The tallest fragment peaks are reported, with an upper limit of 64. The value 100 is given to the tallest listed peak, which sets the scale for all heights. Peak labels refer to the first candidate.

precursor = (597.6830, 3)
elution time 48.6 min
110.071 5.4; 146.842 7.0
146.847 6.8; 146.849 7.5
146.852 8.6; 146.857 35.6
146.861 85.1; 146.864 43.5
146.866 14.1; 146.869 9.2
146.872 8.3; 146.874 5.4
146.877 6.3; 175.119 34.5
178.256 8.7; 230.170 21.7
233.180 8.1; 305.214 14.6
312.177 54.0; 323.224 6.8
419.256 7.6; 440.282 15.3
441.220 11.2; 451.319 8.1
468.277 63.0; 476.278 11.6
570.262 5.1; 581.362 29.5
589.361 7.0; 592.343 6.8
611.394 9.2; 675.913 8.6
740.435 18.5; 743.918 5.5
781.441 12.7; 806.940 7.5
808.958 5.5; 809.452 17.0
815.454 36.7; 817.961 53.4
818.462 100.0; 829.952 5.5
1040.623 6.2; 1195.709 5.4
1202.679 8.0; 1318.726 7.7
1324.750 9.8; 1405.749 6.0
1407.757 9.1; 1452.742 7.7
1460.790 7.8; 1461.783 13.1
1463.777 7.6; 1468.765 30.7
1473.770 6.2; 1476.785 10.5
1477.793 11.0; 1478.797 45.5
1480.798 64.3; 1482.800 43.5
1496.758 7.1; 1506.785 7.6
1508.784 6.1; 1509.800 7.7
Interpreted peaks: y1 (175.119) | y2 (312.177) | y3 (441.220) | y4 (570.262) | y7 (1202.679) | b1 (419.256) | b2 (476.278) | b3 (589.361) | b6++ (611.394) | b7++ (675.913) | b8++ (740.435) | b9++ (808.958) | Imm-H (110.071) | cleaved tag (305.214)
First choice: [TMTpro]-NGLSLK[TMTpro]EEHR [99%]
Formula: C65[13C]14H133N19[15N]4O23; Theoretical neutral mass: 1790.0296 Da; Share of listed intensity explained: 17%; Bonds covered: 7 of 9; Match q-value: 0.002; Source protein: DNA-binding protein Ikaros (IKZF1, Q13422); Residues: 424-433; Species: Homo sapiens; Observed mass: 1790.027 Da

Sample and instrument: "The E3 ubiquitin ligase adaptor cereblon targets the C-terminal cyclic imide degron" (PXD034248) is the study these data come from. Biological source: Homo sapiens. The digestion used trypsin. Frag. method: HCD.